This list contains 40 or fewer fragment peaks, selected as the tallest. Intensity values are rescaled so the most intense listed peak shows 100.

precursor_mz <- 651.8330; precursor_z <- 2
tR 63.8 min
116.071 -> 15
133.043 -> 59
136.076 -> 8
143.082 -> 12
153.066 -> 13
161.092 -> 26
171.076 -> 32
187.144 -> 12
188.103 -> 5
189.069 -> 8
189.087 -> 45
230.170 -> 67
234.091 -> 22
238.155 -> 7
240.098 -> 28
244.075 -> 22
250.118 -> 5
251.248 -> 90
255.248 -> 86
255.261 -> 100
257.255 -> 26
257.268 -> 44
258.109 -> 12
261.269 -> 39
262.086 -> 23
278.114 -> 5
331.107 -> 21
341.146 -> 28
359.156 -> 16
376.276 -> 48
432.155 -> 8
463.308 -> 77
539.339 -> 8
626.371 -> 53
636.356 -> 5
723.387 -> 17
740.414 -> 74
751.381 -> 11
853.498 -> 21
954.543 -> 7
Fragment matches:
* 376.28 = y(1)
* 463.31 = y(2)
* 626.37 = y(3)
* 740.41 = y(4)
* 853.50 = y(5)
* 954.54 = y(6)
* 189.09 = b(2)
* 723.39 = y(4)-17
* 171.08 = b(2)-18
* 331.11 = b(3)-18
* 432.16 = b(4)-18
* 161.09 = a(2)
* 133.04 = imm(C(cam))
* 136.08 = imm(Y)
* 230.17 = tag ion
Best match: STC(cam)TINYSK(tmt)
Certainty: very high, 99%
Mods: carbamidomethylation on C3 and a TMT 6/10/11-plex tag on K9 | Monoisotopic mass: 1301.6488 Da | Precursor error: +2.0 ppm | Cleavages seen: 7 of 8 | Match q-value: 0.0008 | Observed mass: 1301.651 Da

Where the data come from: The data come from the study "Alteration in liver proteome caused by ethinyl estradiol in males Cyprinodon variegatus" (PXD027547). Origin (species): Cyprinodon variegatus. Sample details: run type: fraction series; material: liver; sex: male; TMT mix: 5 ethinyl estradiol 100 ng/L pools and 5 solvent control (DMSO) pools; time: 7 days exposure. The protease used was trypsin. The instrument used was LTQ Orbitrap Elite.